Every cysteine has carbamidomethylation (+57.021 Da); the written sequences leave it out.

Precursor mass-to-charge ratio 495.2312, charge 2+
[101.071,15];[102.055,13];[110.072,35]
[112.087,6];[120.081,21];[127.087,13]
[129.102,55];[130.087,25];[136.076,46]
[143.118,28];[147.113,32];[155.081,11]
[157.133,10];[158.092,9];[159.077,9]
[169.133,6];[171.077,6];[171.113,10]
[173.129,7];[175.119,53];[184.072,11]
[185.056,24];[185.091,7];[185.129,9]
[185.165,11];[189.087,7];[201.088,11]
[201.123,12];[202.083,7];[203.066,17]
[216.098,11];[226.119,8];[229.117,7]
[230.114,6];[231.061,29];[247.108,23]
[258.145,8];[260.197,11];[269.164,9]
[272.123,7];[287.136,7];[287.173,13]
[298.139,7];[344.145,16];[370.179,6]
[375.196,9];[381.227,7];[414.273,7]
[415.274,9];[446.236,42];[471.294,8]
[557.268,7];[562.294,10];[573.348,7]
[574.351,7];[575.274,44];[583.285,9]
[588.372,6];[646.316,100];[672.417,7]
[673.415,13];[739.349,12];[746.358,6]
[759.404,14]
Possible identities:
- DDIAEAAER (0.99)
Modified residues: none | Elemental formula: C39H64N12O18 | Calculated monoisotopic mass: 988.4462 Da | Precursor error: +1.7 ppm | Cleavages seen: 6 of 8 | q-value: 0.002 | From protein: Asparagine--tRNA ligase, cytoplasmic (DED81, P38707) | Location: 423-431 | Order not shown by the fragments: A7-E8
Peaks accounted for:
y1: 175.119
y3: 375.196
y4: 446.236
y5: 575.274
y6: 646.316
y7: 759.404
b2: 231.061
b3: 344.145
y1-NH3: 158.092
y2-NH3: 287.136
y5-H2O: 557.268
a2: 203.066
int(AEA): 272.123
E immonium: 102.055
R-NH3 immonium: 112.087

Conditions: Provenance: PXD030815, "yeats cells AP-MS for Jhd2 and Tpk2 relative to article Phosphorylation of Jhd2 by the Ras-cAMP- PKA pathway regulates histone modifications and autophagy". The specimen is from Saccharomyces cerevisiae. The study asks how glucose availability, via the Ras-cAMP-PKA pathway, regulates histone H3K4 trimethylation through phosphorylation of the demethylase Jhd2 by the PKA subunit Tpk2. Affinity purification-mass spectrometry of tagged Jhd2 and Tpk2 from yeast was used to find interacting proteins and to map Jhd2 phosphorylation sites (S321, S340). The sample: material: affinity-purified protein complexes from cell lysate; medium: YPD rich medium; time: grown to OD600 1.0; extract: anti-FLAG or IgG bead affinity purification, on-bead trypsin digest. The digest was prepared with trypsin. Note that the data were acquired on Q Exactive HF with HCD fragmentation.